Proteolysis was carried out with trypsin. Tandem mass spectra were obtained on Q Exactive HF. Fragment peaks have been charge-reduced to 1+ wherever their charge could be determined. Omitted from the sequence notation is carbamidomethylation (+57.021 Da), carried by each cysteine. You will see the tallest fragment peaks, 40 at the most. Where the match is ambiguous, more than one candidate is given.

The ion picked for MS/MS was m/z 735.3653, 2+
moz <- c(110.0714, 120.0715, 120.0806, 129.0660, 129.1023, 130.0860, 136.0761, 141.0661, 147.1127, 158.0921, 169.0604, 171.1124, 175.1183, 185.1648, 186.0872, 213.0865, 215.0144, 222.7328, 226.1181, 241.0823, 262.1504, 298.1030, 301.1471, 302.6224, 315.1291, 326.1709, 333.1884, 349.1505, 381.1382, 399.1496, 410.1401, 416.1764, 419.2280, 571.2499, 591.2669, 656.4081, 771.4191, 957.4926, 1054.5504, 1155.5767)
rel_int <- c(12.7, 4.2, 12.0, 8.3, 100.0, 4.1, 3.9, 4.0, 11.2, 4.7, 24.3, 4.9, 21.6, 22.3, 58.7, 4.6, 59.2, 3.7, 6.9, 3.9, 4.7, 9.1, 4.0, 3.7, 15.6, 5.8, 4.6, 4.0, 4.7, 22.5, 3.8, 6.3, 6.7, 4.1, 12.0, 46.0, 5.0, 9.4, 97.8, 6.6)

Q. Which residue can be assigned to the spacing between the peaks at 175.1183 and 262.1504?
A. The match is serine (S): gap 87.0321, residue mass 87.0320.

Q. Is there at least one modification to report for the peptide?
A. The answer is no.

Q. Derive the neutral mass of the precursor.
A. 1468.716 Da, found by subtracting 1.00728 from the m/z and multiplying the difference by 2.

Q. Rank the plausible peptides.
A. GQETPGEDPLLASR
How sure: very strong, 99%

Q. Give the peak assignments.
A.
- y(10), 1054.5504
- b(2), 186.0872
- y(6), 656.4081
- b(2)-NH3, 169.0604
- b(4)-NH3, 399.1496
- y(1), 175.1183
- b(3), 315.1291
- y(9), 957.4926
- b(3)-NH3, 298.1030
- b(4), 416.1764
- int. DPL, 326.1709
- a(2), 158.0921
- y(2), 262.1504
- int. DP, 213.0865
- y(3), 333.1884